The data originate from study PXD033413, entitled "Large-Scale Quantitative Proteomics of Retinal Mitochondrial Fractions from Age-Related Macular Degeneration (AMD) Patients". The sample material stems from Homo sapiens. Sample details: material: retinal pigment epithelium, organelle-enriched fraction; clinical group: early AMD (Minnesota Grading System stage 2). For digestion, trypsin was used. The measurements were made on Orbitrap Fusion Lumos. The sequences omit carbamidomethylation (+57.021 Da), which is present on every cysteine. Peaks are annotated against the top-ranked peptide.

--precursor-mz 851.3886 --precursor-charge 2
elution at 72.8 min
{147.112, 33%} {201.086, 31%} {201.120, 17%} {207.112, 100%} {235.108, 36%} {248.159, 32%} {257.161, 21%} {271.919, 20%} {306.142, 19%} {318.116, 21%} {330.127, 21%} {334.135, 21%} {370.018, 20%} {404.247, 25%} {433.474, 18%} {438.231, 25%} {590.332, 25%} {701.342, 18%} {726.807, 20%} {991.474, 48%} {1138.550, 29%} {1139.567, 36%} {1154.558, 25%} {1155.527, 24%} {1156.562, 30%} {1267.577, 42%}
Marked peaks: 147.112: y1, 248.159: y2, 404.247: y4, 590.332: y5, 991.474: y9, 1138.550: y10, 1267.577: y11, 235.108: b2, 306.142: b3, 207.112: a2, 201.086: internal-AE, 330.127: internal-AEE, 334.135: internal-EFG
Call: AYAEEFGNETWGVTK
Confidence: 99%
Modified residues: none
Protein match: Calreticulin (CALR, P27797)
Position in protein: 337-351
Species: Homo sapiens
Order not fixed by the main ion series: A1-Y2, G7-T10, G12-V13